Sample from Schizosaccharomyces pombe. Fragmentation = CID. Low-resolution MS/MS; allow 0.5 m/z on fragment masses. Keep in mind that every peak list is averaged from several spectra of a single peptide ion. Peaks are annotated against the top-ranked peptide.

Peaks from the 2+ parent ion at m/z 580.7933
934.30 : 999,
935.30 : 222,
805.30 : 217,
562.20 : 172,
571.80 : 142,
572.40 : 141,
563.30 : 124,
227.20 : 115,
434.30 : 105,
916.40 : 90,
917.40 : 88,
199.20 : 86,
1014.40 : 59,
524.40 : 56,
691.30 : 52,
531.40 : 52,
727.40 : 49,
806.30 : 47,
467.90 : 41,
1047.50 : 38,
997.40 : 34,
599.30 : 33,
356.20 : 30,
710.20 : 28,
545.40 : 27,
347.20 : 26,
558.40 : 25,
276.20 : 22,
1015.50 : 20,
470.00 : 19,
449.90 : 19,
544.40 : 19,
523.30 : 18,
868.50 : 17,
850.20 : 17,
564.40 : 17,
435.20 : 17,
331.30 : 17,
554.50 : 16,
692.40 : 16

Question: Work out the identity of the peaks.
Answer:
ion	m/z
y2 +EK	276.20
y3 +A	347.20
y4 +S	434.30
y5 +Q	562.20
y6 +E	691.30
y7 +N	805.30
y8 +E	934.30
y8^2+	467.90
y9 +I	1047.50
y9^2+	524.40
b2 +II	227.20
b3 +E	356.20
b5 +NE	599.30
b6 +Q	727.40
b9 +SAE	1014.40
y5-NH3	545.40
y8-H2O	916.40
b6-NH3	710.20
b9-NH3	997.40
a2	199.20
p-H2O^2+	571.80
y4 M+1	435.20
y6 M+1	692.40
y7 M+1	806.30
y8 M+1	935.30
b9 M+1	1015.50

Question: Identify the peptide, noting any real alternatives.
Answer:
1) IIENEQSAEK	99%